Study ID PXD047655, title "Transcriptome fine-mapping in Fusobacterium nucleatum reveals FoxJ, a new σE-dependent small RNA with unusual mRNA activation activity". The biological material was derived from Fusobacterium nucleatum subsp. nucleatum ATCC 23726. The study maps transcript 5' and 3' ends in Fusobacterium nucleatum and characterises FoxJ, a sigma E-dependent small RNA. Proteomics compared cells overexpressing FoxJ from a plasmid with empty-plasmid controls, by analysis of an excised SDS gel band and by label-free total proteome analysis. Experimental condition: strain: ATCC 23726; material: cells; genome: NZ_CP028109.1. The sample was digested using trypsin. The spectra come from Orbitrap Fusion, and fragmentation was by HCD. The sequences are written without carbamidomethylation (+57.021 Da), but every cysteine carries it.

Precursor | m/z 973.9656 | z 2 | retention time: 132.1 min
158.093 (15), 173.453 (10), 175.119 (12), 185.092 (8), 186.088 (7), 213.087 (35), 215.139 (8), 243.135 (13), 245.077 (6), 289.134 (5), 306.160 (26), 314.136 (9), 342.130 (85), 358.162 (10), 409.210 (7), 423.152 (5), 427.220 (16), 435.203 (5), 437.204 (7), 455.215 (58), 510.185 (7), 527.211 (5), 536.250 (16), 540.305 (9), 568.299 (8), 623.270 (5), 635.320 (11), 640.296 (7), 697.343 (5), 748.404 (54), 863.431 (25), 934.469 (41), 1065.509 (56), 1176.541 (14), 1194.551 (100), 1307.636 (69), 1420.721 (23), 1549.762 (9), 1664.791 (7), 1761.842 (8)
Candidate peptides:
#1 NAPDELIEMADLVTEMR, 99%
Modified residues: none; Formula: C81H135N21O30S2; Theoretical neutral mass: 1945.9125 Da; Mass error: +2.1 ppm; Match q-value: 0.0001; Species: Fusobacterium nucleatum; Order not fixed by the main ion series: N1-A2
Fragment annotation:
158.093 15 a2
173.453 10 n/a
175.119 12 y1
185.092 8 int PD-CO
186.088 7 b2
213.087 35 int PD
215.139 8 int EL-CO
243.135 13 int EL
245.077 6 int DE
289.134 5 y2-NH3
306.160 26 y2
314.136 9 n/a
342.130 85 int PDE
358.162 10 int DEL
409.210 7 n/a
423.152 5 n/a
427.220 16 n/a
435.203 5 y3
437.204 7 n/a
455.215 58 int PDEL
510.185 7 b5-NH3
527.211 5 b5
536.250 16 y4
540.305 9 n/a
568.299 8 int PDELI
623.270 5 b6-NH3
635.320 11 y5
640.296 7 b6
697.343 5 int PDELIE
748.404 54 y6
863.431 25 y7
934.469 41 y8
1065.509 56 y9
1176.541 14 y10-H2O
1194.551 100 y10
1307.636 69 y11
1420.721 23 y12
1549.762 9 y13
1664.791 7 y14
1761.842 8 y15